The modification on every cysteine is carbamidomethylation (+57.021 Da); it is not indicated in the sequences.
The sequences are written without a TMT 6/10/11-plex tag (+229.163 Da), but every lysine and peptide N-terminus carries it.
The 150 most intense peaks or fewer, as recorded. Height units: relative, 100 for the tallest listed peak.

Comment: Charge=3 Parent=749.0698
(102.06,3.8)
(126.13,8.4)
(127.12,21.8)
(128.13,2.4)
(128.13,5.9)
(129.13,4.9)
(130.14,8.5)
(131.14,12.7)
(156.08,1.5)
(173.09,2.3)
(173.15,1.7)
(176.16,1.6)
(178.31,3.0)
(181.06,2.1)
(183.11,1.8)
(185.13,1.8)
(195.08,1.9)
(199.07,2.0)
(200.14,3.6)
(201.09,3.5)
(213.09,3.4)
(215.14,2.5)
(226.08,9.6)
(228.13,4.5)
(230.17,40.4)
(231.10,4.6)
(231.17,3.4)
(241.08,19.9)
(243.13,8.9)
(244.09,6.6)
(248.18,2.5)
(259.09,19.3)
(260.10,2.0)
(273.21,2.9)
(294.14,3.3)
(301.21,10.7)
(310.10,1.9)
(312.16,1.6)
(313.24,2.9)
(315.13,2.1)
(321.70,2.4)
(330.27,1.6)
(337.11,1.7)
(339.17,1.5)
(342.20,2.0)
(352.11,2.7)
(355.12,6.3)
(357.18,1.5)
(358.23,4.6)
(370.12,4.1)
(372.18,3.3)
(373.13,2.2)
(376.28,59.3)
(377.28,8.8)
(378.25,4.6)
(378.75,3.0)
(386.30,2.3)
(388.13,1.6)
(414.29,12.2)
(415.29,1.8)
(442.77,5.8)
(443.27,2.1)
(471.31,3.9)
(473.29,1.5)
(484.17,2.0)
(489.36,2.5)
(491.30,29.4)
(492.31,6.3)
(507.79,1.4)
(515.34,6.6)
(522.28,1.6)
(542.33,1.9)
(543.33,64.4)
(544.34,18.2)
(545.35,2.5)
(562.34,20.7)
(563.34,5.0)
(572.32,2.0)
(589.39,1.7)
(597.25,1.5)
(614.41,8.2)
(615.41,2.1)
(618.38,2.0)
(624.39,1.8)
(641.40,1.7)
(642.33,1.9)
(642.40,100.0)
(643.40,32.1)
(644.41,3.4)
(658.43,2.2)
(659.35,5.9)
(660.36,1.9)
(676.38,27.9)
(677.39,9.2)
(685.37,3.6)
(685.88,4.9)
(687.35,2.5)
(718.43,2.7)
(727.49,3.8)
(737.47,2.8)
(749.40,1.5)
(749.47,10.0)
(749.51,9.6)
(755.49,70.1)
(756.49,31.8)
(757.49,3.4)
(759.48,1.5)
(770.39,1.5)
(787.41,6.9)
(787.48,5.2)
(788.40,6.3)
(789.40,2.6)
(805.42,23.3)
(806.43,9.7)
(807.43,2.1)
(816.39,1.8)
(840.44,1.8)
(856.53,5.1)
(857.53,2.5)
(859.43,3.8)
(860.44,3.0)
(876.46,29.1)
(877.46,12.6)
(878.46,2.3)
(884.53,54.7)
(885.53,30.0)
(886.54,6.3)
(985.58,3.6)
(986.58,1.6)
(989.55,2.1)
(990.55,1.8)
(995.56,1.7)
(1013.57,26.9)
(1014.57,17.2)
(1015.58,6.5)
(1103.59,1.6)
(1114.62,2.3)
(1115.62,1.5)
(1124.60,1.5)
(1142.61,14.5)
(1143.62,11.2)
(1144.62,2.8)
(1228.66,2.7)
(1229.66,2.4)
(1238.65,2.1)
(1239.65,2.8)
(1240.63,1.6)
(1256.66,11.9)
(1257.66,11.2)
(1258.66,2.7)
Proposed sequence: ALEVLEEENLAENADK 99%
PTMs: only the fixed ones; Formula: C91[13C]8H163N21[15N]2O35; Monoisotopic mass: 2244.1891 Da; Intensity explained: 89%; Bond coverage: 15 of 15; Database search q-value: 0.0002; Species: Mus musculus; Measured neutral mass: 2244.188 Da
Fragment annotation: 376.28 = y1, 491.30 = y2, 562.34 = y3, 676.38 = y4, 805.42 = y5, 876.46 = y6, 989.55 = y7, 1103.59 = y8, 301.21 = b1, 414.29 = b2, 543.33 = b3, 642.40 = b4, 755.49 = b5, 884.53 = b6, 1013.57 = b7, 1142.61 = b8, 1256.66 = b9, 473.29 = y2-H2O, 659.35 = y4-NH3, 787.41 = y5-H2O, 788.40 = y5-NH3, 859.43 = y6-NH3, 624.39 = b4-H2O, 737.47 = b5-H2O, 995.56 = b7-H2O, 1124.60 = b8-H2O, 1238.65 = b9-H2O, 273.21 = a1, 386.30 = a2, 515.34 = a3, 614.41 = a4, 727.49 = a5, 856.53 = a6, 985.58 = a7, 1114.62 = a8, 1228.66 = a9, 173.09 = AE-CO internal, 185.13 = LA internal, 200.14 = NL-CO internal, 201.09 = AE internal, 215.14 = LE-CO internal, 226.08 = EN-H2O internal, 228.13 = NL internal, 231.10 = EE-CO internal, 241.08 = EE-H2O internal, 243.13 = LE internal, 244.09 = EN internal, 259.09 = EE internal, 315.13 = AEN internal, 339.17 = ENL-H2O internal, 342.20 = LEV internal, 355.12 = EEN-H2O internal, 357.18 = ENL internal, 370.12 = EEE-H2O internal, 372.18 = LEE internal, 373.13 = EEN internal, 388.13 = EEE internal, 102.06 = imm. E, 230.17 = whole tag, 126.13 = reporter, 127.12 = reporter, 128.13 = reporter, 128.13 = reporter, 129.13 = reporter, 130.14 = reporter, 131.14 = reporter, 231.17 = whole tag iso1, 260.10 = EE internal iso1, 377.28 = y1 iso1, 415.29 = b2 iso1, 492.31 = y2 iso1, 544.34 = b3 iso1, 563.34 = y3 iso1, 615.41 = a4 iso1, 643.40 = b4 iso1, 644.41 = b4 iso2, 660.36 = y4-NH3 iso1, 677.39 = y4 iso1, 756.49 = b5 iso1, 757.49 = b5 iso2, 789.40 = y5-NH3 iso1, 806.43 = y5 iso1, 807.43 = y5 iso2, 857.53 = a6 iso1, 860.44 = y6-NH3 iso1, 877.46 = y6 iso1, 878.46 = y6 iso2, 885.53 = b6 iso1, 886.54 = b6 iso2, 986.58 = a7 iso1, 990.55 = y7 iso1, 1014.57 = b7 iso1, 1015.58 = b7 iso2, 1115.62 = a8 iso1, 1143.62 = b8 iso1, 1144.62 = b8 iso2, 1229.66 = a9 iso1, 1239.65 = b9-H2O iso1, 1257.66 = b9 iso1, 1258.66 = b9 iso2

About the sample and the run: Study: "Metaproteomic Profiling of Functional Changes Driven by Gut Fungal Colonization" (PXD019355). The sample analysed here came from Mus musculus. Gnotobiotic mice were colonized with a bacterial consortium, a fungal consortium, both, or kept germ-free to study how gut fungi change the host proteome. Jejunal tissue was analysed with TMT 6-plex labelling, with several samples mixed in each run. Sample details: material: jejunal tissue. Proteolytic enzyme: trypsin. Precursors were fragmented using HCD; instrument: Orbitrap Fusion Lumos.